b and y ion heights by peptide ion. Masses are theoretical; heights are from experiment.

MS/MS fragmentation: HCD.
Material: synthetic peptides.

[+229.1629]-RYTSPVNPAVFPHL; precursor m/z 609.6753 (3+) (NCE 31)
269.161	21	y_2
366.214	46	y_3
369.211	4	b_4++
390.724	9	y_7++
417.737	3	b_5++
447.745	2	y_8++
467.271	13	b_6++
513.282	7	y_4
524.293	50	b_7++
572.819	11	b_8++
608.338	84	b_9++
612.350	4	y_5
657.872	100	b_10++
683.388	2	y_6
731.406	64	b_11++
737.414	2	b_4
779.933	2	b_12++
780.440	11	y_7
834.467	1	b_5
848.462	1	b_13++
894.483	2	y_8
933.536	3	b_6
1047.578	6	b_7
1314.737	1	b_10

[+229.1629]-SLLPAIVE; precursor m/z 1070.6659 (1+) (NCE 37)
247.129	2	y_2
317.202	39	b_1
430.286	100	b_2
528.303	3	y_5
543.370	72	b_3
640.423	6	b_4
711.460	22	b_5
824.544	6	b_6
923.613	1	b_7

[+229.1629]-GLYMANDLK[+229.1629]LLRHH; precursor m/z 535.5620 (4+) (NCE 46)
156.077	52	y_1
287.192	33	b_1
293.136	5	y_2
400.276	95	b_2
449.237	3	y_3
516.835	6	y_6++
562.321	8	y_4
563.339	100	b_3
573.377	11	y_7++
630.891	4	y_8++
675.405	10	y_5
687.912	3	y_9++
694.380	23	b_4
723.431	2	y_10++
732.918	1	b_9++
765.417	5	b_5
994.487	4	b_7

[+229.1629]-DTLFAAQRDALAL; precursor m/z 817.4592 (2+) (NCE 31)
132.102	3	y_1
203.139	8	y_2
316.223	2	y_3
345.197	61	b_1
446.245	28	b_2
559.329	34	b_3
566.819	20	b_8++
624.333	93	b_9++
658.388	6	y_6
659.851	30	b_10++
706.397	35	b_4
716.393	86	b_11++
751.912	100	b_12++
777.434	35	b_5
786.447	11	y_7
848.472	26	b_6
857.484	15	y_8
928.521	22	y_9
976.530	7	b_7
1075.589	21	y_10
1132.631	1	b_8
1188.674	13	y_11
1247.658	2	b_9
1289.721	24	y_12
1318.695	2	b_10
1431.779	2	b_11

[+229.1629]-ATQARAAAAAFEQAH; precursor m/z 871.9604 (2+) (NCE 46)
156.077	100	y_1
227.114	18	y_2
301.207	14	b_1
402.255	11	b_2
450.267	3	b_7++
485.785	5	b_8++
521.304	11	b_9++
530.314	19	b_3
556.822	9	b_10++
601.351	10	b_4
630.357	4	b_11++
694.878	3	b_12++
757.452	4	b_5
899.526	1	b_7
970.563	2	b_8
1041.600	4	b_9
1112.637	3	b_10
1388.748	3	b_12

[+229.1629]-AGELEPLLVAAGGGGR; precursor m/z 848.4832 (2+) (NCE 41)
175.119	17	y_1
232.140	1	y_2
289.162	3	y_3
301.207	27	b_1
346.183	6	y_4
358.229	17	b_2
403.205	13	y_5
474.242	14	y_6
487.271	83	b_3
545.279	21	y_7
600.355	42	b_4
644.347	16	y_8
729.398	89	b_5
757.432	13	y_9
826.451	13	b_6
870.516	5	y_10
939.535	40	b_7
967.568	100	y_11
1052.619	19	b_8
1096.611	15	y_12
1151.687	6	b_9
1209.695	22	y_13
1222.724	4	b_10
1338.738	4	y_14
1395.759	18	y_15
1521.847	8	b_15

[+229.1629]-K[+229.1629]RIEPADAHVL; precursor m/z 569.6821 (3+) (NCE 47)
132.102	1	y_1
231.170	2	y_2
372.268	3	b_2++
493.332	10	b_4++
541.858	2	b_5++
577.377	5	b_6++
634.890	100	b_7++
670.409	6	b_8++
1268.773	2	b_7

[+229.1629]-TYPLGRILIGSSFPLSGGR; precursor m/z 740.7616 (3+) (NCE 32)
459.274	100	b_6++
494.281	50	b_2
586.331	50	y_6
744.443	50	b_12++
817.977	100	b_13++
864.002	100	y_17++
945.533	50	y_18++
964.485	50	y_10